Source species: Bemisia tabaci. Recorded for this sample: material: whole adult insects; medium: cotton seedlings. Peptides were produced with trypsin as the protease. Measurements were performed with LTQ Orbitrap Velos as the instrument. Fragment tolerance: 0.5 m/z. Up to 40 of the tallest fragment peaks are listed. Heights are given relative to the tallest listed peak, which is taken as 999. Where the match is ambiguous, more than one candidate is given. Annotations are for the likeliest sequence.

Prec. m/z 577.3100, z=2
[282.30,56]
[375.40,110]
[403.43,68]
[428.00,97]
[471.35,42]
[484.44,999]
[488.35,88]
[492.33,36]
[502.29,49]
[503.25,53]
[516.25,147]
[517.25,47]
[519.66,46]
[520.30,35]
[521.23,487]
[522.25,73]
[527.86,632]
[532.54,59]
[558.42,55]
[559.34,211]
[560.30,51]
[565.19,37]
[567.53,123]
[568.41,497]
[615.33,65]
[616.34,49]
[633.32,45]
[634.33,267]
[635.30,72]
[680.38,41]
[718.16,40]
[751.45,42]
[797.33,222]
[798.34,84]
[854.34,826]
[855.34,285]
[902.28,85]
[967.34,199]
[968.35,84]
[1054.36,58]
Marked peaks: y4 521.23 | y5 634.33 | y6 797.33 | y7 854.34 | y7(2+) 428.00 | y8 967.34 | y8(2+) 484.44 | y9 1054.36 | y9(2+) 527.86 | b5 520.30 | b6 633.32 | b5-H2O 502.29 | b6-H2O 615.33 | prec-H2O(2+) 568.41 | y4+i 522.25 | y5+i 635.30 | y6+i 798.34 | y7+i 855.34 | y8+i 968.35
Sequences that fit: {"VSIGYLPC(mmts)KK": "firm"}
PTMs: methylthio (MMTS) blocking on C8
Molecular formula: C52H88N12O13S2
Theoretical neutral mass: 1152.6035 Da
Neutral mass: 1152.605 Da